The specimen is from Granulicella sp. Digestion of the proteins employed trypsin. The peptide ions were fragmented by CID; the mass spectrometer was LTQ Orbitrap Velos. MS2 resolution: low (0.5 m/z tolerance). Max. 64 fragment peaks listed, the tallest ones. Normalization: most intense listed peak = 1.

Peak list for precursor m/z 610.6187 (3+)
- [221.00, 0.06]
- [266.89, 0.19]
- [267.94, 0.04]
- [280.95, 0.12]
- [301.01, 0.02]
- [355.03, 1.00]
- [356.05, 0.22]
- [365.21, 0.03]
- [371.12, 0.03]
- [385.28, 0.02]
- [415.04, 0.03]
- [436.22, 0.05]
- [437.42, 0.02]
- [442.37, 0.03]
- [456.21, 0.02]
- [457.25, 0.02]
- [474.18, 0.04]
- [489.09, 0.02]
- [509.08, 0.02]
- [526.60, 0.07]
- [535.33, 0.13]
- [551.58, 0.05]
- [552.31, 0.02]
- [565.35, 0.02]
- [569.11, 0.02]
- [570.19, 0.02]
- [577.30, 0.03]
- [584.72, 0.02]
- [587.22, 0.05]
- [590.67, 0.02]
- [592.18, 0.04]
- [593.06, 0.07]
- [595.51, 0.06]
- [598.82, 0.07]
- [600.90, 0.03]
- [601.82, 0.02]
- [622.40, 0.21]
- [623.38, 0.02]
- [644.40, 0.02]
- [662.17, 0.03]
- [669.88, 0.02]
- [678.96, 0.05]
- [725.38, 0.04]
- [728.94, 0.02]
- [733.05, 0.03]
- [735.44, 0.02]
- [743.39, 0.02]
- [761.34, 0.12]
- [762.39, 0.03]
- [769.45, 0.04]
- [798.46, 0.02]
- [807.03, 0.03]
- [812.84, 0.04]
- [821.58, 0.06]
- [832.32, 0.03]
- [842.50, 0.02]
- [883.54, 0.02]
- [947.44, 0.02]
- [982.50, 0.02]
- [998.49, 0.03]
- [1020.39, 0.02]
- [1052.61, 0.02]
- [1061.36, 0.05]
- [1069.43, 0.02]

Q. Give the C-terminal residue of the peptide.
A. K = lysine.

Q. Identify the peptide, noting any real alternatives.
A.
#1 STGEVMGVADNFGEAFAK, 99%

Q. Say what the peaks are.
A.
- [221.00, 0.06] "unknown"
- [266.89, 0.19] "unknown"
- [267.94, 0.04] "unknown"
- [280.95, 0.12] "unknown"
- [301.01, 0.02] "unknown"
- [355.03, 1.00] "unknown"
- [356.05, 0.22] "unknown"
- [365.21, 0.03] "y3"
- [371.12, 0.03] "unknown"
- [385.28, 0.02] "unknown"
- [415.04, 0.03] "unknown"
- [436.22, 0.05] "y4"
- [437.42, 0.02] "unknown"
- [442.37, 0.03] "unknown"
- [456.21, 0.02] "unknown"
- [457.25, 0.02] "unknown"
- [474.18, 0.04] "unknown"
- [489.09, 0.02] "unknown"
- [509.08, 0.02] "unknown"
- [526.60, 0.07] "unknown"
- [535.33, 0.13] "y10++"
- [551.58, 0.05] "unknown"
- [552.31, 0.02] "unknown"
- [565.35, 0.02] "y5"
- [569.11, 0.02] "unknown"
- [570.19, 0.02] "unknown"
- [577.30, 0.03] "unknown"
- [584.72, 0.02] "y11++"
- [587.22, 0.05] "b6-H2O"
- [590.67, 0.02] "unknown"
- [592.18, 0.04] "unknown"
- [593.06, 0.07] "unknown"
- [595.51, 0.06] "unknown"
- [598.82, 0.07] "unknown"
- [600.90, 0.03] "unknown"
- [601.82, 0.02] "unknown"
- [622.40, 0.21] "y6"
- [623.38, 0.02] "y6 isotope"
- [644.40, 0.02] "unknown"
- [662.17, 0.03] "b7"
- [669.88, 0.02] "unknown"
- [678.96, 0.05] "y13++"
- [725.38, 0.04] "unknown"
- [728.94, 0.02] "unknown"
- [733.05, 0.03] "unknown"
- [735.44, 0.02] "unknown"
- [743.39, 0.02] "unknown"
- [761.34, 0.12] "b8"
- [762.39, 0.03] "b8 isotope"
- [769.45, 0.04] "y7"
- [798.46, 0.02] "unknown"
- [807.03, 0.03] "b16++"
- [812.84, 0.04] "unknown"
- [821.58, 0.06] "y16++"
- [832.32, 0.03] "b9"
- [842.50, 0.02] "unknown"
- [883.54, 0.02] "y8"
- [947.44, 0.02] "b10"
- [982.50, 0.02] "unknown"
- [998.49, 0.03] "y9"
- [1020.39, 0.02] "unknown"
- [1052.61, 0.02] "unknown"
- [1061.36, 0.05] "b11"
- [1069.43, 0.02] "y10"

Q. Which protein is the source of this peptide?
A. Carbamoyl phosphate synthase large chain (carB, A0A4Q0T181, Granulicella sibirica), residues 925 to 942.

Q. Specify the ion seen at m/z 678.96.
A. What appears at m/z 678.96 is y13++, namely the last 13 residues (MGVADNFGEAFAK), charge 2+.

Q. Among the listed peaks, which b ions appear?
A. b7, b8, b9, b10, b11 and b16.

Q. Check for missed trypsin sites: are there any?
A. None.